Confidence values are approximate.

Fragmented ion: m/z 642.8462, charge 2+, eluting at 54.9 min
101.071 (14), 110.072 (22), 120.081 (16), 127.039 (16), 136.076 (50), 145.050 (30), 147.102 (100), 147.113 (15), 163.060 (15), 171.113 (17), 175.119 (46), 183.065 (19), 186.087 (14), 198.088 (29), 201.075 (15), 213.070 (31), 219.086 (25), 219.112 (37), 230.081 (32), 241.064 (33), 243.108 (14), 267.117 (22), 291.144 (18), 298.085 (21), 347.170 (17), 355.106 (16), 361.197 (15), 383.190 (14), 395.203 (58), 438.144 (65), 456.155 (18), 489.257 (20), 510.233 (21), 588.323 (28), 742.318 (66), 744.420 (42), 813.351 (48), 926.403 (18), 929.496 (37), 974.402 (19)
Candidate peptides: {"LGGQGQGVVQWR": 0.99}
Molecular formula: C56H89N19O16; Bonds covered: 7 of 11; Taxon: Chlamydomonas reinhardtii; Termini: one end was not made by the enzyme
Assigned peaks:
| m/z | ion |
|---|---|
| 101.071 | Imm-Q |
| 171.113 | b2 |
| 175.119 | y1 |
| 243.108 | internal GGQ |
| 361.197 | y2 |
| 395.203 | b5-18 |
| 489.257 | y3 |
| 588.323 | y4 |
| 744.420 | y6 |
| 929.496 | y8 |

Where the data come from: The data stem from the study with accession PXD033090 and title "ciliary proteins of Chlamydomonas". Sample source (organism): Chlamydomonas reinhardtii. The peptides result from digestion with trypsin. Mass spectrometer Q Exactive HF, fragmentation HCD.